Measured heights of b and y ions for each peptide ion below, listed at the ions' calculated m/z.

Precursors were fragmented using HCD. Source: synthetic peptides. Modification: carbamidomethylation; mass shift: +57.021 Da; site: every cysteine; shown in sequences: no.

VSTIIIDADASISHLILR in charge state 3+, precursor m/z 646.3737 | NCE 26
-----
712.399,100.0% y13(2+)
768.941,88.5% y14(2+)
655.857,65.5% y12(2+)
598.343,53.3% y11(2+)
876.007,32.3% y16(2+)
825.483,25.2% y15(2+)
919.523,14.6% y17(2+)
187.108,13.4% b2
738.462,11.9% y6
401.239,10.7% b4
505.311,10.1% y9(2+)
562.825,9.0% y10(2+)
938.578,8.6% y8
1124.642,8.4% y10
1310.706,8.0% y12
1195.679,7.8% y11
1009.615,6.8% y9
175.119,5.8% y1
288.155,5.8% b3
401.287,5.5% y3
514.324,5.2% b5
851.546,4.9% y7
651.430,4.8% y5
-----

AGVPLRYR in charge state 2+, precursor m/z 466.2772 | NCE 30
-----
352.714,100.0% y5(2+)
704.420,46.2% y5
175.119,27.5% y1
228.134,13.5% b3
430.759,10.2% y7(2+)
402.248,9.3% y6(2+)
338.182,9.0% y2
594.372,7.6% b6
757.436,7.4% b7
129.066,4.0% b2
607.367,3.5% y4
494.283,1.5% y3
325.187,1.4% b4
-----

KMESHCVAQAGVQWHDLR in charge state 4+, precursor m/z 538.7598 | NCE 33
-----
288.203,100.0% y2
726.368,54.7% y5
540.289,51.7% y4
854.427,38.3% y6
387.157,30.3% b6(2+)
541.281,28.6% y9(2+)
403.230,27.2% y3
613.276,24.0% b5
1010.517,22.6% y8
600.268,22.0% b11(2+)
640.828,21.9% y11(2+)
1081.554,20.8% y9
175.119,18.2% y1
536.239,17.2% b9(2+)
472.210,14.1% b8(2+)
505.762,12.0% y8(2+)
436.691,11.1% b7(2+)
270.648,11.0% y4(2+)
307.142,9.5% b5(2+)
943.412,9.3% b8
571.758,7.0% b10(2+)
770.378,6.8% y13(2+)
690.363,6.1% y12(2+)
773.307,5.8% b6
953.495,5.5% y7
649.803,3.5% b12(2+)
363.688,3.3% y5(2+)
427.717,3.2% y6(2+)
477.251,3.1% y7(2+)
882.423,2.8% y15(2+)
605.310,2.6% y10(2+)
559.607,2.3% y14(3+)
260.143,1.7% b2
-----

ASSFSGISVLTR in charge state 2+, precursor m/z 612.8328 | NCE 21
-----
832.489,100.0% y8
575.351,94.4% y5
745.457,88.9% y7
533.798,38.6% y10(2+)
389.251,26.3% y3
979.557,23.3% y9
688.435,23.2% y6
276.167,21.2% y2
480.209,20.3% b5
650.314,20.2% b7
1066.589,18.9% y10
488.319,18.5% y4
490.282,15.0% y9(2+)
159.076,14.3% b2
393.177,13.8% b4
577.314,11.6% y11(2+)
246.108,9.0% b3
175.119,8.4% y1
537.230,7.3% b6
737.346,5.8% b8
949.499,4.9% b10
836.415,4.6% b9
416.748,2.3% y8(2+)
1050.547,1.9% b11
1153.621,1.1% y11
-----

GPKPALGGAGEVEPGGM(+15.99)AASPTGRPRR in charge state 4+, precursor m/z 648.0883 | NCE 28
-----
476.249,100.0% y14(3+)
713.870,98.1% y14(2+)
778.392,19.3% y15(2+)
468.251,13.8% b11(2+)
1163.605,11.2% b13
582.306,10.2% b13(2+)
935.495,9.5% b11
665.344,7.5% y13(2+)
283.176,6.9% b3
827.926,6.9% y16(2+)
517.785,6.6% b12(2+)
564.350,5.6% b6
749.430,4.9% b9
175.119,4.7% y1
519.263,4.7% y15(3+)
769.726,4.5% y24(3+)
1034.563,4.1% b12
636.833,4.1% y12(2+)
534.805,3.8% y10(2+)
678.393,3.3% b8
806.452,3.1% b10
614.308,2.5% y18(3+)
499.286,2.5% y9(2+)
403.730,2.2% b10(2+)
155.081,2.0% b2
608.322,2.0% y11(2+)
451.266,1.9% b5
375.219,1.9% b9(2+)
552.286,1.7% y16(3+)
621.372,1.7% b7
920.958,1.6% y18(2+)
463.768,1.4% y8(2+)
339.700,1.2% b8(2+)
676.001,0.9% y21(3+)
737.375,0.9% y23(3+)
892.447,0.9% y17(2+)
630.833,0.8% b14(2+)
595.300,0.8% y17(3+)
443.898,0.7% y13(3+)
420.252,0.7% y7(2+)
656.994,0.6% y20(3+)
424.891,0.6% y12(3+)
637.987,0.5% y19(3+)
428.273,0.4% y3
659.344,0.4% b15(2+)
812.424,0.3% y25(3+)
405.884,0.2% y11(3+)
380.229,0.2% b4
311.190,0.2% b7(2+)
-----

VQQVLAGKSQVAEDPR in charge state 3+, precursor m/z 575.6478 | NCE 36
-----
272.172,100.0% y2
228.134,18.2% b2
175.119,9.9% y1
356.193,9.4% b3
901.437,7.5% y8
587.278,5.6% y5
1157.591,3.7% y11
686.347,3.4% y6
1086.554,3.0% y10
685.375,1.9% y13(2+)
814.405,1.8% y7
455.261,1.8% b4
387.199,1.0% y3
1270.675,0.9% y12
579.299,0.9% y11(2+)
635.841,0.8% y12(2+)
516.241,0.7% y4
-----

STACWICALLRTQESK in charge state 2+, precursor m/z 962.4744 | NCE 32
-----
1205.631,100.0% y10
1318.715,51.9% y11
1504.794,30.7% y12
748.395,22.3% y6
974.563,21.0% y8
234.145,20.5% y2
1045.600,19.4% y9
832.916,19.2% y13(2+)
420.155,19.1% b4
861.479,18.6% y7
868.435,15.4% y14(2+)
606.234,14.1% b5
1690.804,10.8% b14
752.901,10.5% y12(2+)
592.294,10.5% y5
147.113,10.4% y1
189.087,6.4% b2
1664.825,5.9% y13
1332.655,5.9% b11
659.861,5.4% y11(2+)
363.187,4.5% y3
1561.761,4.4% b13
260.124,4.0% b3
1433.703,4.0% b12
719.318,3.9% b6
1777.836,3.1% b15
-----